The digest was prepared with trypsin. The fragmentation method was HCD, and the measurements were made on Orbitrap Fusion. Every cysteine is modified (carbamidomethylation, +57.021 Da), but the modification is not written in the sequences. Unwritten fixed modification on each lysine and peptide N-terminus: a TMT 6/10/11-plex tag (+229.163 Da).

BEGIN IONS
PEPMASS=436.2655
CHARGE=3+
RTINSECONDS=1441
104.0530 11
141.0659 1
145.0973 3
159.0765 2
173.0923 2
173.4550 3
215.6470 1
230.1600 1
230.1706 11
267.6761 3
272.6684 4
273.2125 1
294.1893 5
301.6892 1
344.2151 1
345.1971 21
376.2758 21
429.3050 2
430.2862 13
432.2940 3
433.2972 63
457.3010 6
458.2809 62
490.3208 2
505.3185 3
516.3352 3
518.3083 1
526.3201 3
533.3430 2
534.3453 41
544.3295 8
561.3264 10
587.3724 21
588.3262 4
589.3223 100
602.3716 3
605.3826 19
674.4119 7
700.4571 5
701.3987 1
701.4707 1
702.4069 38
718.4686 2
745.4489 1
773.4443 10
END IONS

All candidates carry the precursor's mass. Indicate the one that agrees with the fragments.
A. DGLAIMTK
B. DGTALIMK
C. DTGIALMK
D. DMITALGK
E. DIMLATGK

Option E, DIMLATGK. Totals of matched b and y ions: 2 for A, 2 for B, 2 for C, 5 for D and 11 for E.

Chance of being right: 0.99
Fragment matches: y1+ = 376.2758, y2+ = 433.2972, y3+ = 534.3453, y3++ = 267.6761, y4+ = 605.3826, y5+ = 718.4686, b1+ = 345.1971, b2+ = 458.2809, b3+ = 589.3223, b4+ = 702.4069, b5+ = 773.4443, y3-H2O+ = 516.3352, y4-H2O+ = 587.3724, y4-H2O++ = 294.1893, y5-H2O+ = 700.4571, a2+ = 430.2862, a3+ = 561.3264, a4+ = 674.4119, a5+ = 745.4489, internal-TG-H2O = 141.0659, internal-AT-CO = 145.0973, internal-TG = 159.0765, internal-AT = 173.0923, Imm-M = 104.0530, tag ion = 230.1706